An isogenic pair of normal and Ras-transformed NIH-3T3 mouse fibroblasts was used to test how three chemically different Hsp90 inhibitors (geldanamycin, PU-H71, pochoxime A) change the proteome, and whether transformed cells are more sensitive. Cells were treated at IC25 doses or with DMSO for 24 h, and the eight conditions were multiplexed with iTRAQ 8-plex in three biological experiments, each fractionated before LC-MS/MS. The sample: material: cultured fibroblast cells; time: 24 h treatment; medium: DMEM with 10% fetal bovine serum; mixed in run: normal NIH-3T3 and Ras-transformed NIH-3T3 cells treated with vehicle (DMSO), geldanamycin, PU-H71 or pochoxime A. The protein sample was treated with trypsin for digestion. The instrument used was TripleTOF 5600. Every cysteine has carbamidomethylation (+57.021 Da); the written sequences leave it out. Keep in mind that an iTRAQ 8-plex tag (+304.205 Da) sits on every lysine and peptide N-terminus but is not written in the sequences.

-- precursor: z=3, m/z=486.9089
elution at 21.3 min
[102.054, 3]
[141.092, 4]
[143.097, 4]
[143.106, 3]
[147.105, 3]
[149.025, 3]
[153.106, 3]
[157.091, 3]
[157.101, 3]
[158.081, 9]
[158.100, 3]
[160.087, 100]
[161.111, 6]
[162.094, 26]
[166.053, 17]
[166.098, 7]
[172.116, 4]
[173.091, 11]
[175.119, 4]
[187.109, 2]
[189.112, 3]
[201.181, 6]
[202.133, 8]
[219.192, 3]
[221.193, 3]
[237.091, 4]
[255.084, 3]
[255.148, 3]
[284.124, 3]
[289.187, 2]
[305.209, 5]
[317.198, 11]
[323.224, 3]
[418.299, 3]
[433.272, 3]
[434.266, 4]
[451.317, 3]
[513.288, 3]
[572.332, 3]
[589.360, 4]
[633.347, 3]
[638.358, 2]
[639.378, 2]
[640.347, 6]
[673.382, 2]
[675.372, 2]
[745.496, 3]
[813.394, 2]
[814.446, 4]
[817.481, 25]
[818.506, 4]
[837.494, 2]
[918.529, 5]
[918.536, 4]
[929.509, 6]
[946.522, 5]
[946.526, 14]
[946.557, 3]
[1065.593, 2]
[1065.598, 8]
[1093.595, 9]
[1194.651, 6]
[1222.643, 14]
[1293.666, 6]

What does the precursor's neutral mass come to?
It is 1457.705 Da, since (m/z − 1.00728) × 3 gives that value.

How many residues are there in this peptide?
Length: 9 residues.

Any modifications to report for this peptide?
Yes, namely oxidation on M9.

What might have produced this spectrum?
QRIDEFEAM[Oxidation]
Posterior probability: 95%

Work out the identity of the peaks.
- y1, 166.053
- y2, 237.091
- b1, 433.272
- b4, 817.481
- b5, 946.526
- b6, 1093.595
- b7, 1222.643
- b8, 1293.666
- y2-CH4SO, 173.091
- b5-NH3, 929.509
- a5, 918.529
- a6, 1065.598
- immonium E, 102.054

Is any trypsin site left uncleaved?
1; cleavage was missed after R2.

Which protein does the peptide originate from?
Ezrin (Ezr, P26040), residues 578 to 586; number of other genes with the same peptide: 1.

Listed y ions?
y1 and y2.

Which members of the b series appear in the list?
b1, b4, b5, b6, b7 and b8.